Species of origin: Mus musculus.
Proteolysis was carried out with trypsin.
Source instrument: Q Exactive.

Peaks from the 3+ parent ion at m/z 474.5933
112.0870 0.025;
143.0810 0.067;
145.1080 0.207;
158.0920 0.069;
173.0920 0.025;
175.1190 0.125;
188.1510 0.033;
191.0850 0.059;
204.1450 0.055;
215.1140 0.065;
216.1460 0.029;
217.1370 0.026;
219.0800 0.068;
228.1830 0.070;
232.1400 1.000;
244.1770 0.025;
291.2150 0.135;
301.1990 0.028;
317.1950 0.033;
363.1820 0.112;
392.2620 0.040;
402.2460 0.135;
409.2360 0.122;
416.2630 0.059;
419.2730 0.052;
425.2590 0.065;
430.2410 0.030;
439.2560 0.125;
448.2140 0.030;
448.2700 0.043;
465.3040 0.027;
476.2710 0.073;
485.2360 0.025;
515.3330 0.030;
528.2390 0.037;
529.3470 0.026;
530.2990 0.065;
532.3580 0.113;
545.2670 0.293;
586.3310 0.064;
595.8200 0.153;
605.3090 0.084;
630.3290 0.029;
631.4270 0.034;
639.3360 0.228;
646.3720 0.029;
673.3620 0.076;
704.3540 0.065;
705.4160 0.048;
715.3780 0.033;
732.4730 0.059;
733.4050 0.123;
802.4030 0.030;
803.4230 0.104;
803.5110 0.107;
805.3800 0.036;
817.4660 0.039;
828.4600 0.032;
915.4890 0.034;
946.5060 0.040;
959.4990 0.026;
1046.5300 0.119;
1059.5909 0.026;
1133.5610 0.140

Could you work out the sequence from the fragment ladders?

At charge 3+, a precursor m/z of 474.5933 gives a neutral mass of 1420.758 Da.

Starting from water plus a proton (19.018), the y series reads from the C-terminus:
y1 175.1190: +156.1012 = R
y ion 448.2140: +273.0950 = a gap consistent with C(+57.02) + L/I, or S + W
y ion 545.2670: +97.0530 = P
y ion 817.4660: +272.1990 = K(+144.10)
y ion 946.5060: +129.0400 = E
y ion 1059.5909: +113.0849 = L/I
MH+ - last y ion: 362.17 = a gap consistent with A + M(+15.99), or M + S, after taking off the terminal +144.10

b ions, from the N-terminus, starting at a proton (1.007):
b1 232.1400: +231.1327 = S with the terminal +144.10
b2 363.1820: +131.0420 = M
b3 476.2710: +113.0890 = L/I
b4 605.3090: +129.0380 = E

Reading, N- to C-terminus: [iTRAQ4plex]-SMLEK[iTRAQ4plex]P<gap 273.0950>R (unresolved stretches are given as masses). Mass does not tell L from I, so L stands for either.

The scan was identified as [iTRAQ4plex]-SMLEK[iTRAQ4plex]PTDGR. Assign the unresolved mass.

273.0950: TDG, 273.096 by calculation
Whole peptide: calculated 1420.759 Da, measured 1420.758.

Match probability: 0.99
Marked peaks:
- imm R-NH3, 112.09
- whole tag, 145.11
- y1-NH3, 158.09
- y1, 175.12
- a1, 204.15
- y2-NH3, 215.11
- b1, 232.14
- b2, 363.18
- int. EK[iTRAQ4plex], 402.25
- y6 2+, 409.24
- b5 2+, 439.26
- y4, 448.21
- a3, 448.27
- b3, 476.27
- int. LEK[iTRAQ4plex], 515.33
- y5-NH3, 528.24
- y8 2+, 530.30
- y5, 545.27
- int. K[iTRAQ4plex]PTD, 586.33
- b8 2+, 595.82
- b4, 605.31
- int. MLEK[iTRAQ4plex], 646.37
- y6, 817.47
- y7, 946.51
- y8, 1059.59